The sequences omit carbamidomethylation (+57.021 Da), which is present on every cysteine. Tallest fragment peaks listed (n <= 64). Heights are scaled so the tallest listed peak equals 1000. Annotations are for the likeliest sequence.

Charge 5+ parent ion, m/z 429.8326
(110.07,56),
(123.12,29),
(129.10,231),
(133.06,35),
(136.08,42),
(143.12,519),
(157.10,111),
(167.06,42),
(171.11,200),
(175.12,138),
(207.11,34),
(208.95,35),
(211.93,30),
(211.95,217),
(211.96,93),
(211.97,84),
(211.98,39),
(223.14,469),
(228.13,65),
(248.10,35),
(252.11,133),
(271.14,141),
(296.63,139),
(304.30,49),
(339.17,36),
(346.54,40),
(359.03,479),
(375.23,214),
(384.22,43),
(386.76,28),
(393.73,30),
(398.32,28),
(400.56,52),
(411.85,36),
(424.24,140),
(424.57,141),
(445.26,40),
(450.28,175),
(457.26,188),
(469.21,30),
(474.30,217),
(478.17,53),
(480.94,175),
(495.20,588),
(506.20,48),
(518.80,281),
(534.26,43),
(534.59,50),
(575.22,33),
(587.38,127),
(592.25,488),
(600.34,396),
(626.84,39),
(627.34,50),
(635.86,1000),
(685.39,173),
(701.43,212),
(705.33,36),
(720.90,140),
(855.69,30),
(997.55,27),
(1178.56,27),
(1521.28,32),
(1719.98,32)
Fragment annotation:
175.12 y1+
445.26 y3+
223.14 y3++
393.73 y6++
450.28 y7++
518.80 y8++
600.34 y9++
400.56 y9+++
635.86 y10++
424.24 y10+++
685.39 y11++
457.26 y11+++
720.90 y12++
480.94 y12+++
252.11 b2+
495.20 b4+
248.10 b4++
592.25 b5+
296.63 b5++
705.33 b6+
626.84 y10-H2O++
627.34 y10-NH3++
478.17 b4-NH3+
575.22 b5-NH3+
143.12 int. AV-CO
171.11 int. AV
110.07 Imm-H
136.08 Imm-Y
424.57 y10+++ isotope
Candidates, best first:
#1 NHQDPLAVAYHLIIDNRR (near certain)
Molecular formula: C94H149N31O27; Share of listed intensity explained: 66%; Bond coverage: 12 of 17; From protein: 5'-AMP-activated protein kinase catalytic subunit alpha-1 (PRKAA1, Q13131); Protein positions: 326-343; Taxon: Homo sapiens; Order not fixed by the main ion series: N1-H2, Q3-D4, I13-D15, N16-R17

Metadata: The sample comes from Homo sapiens. The sample: strain: U2OS; material: cells; method: Q Exactive HF; fraction: F6. enzyme=trypsin. For these spectra the fragmentation method was HCD.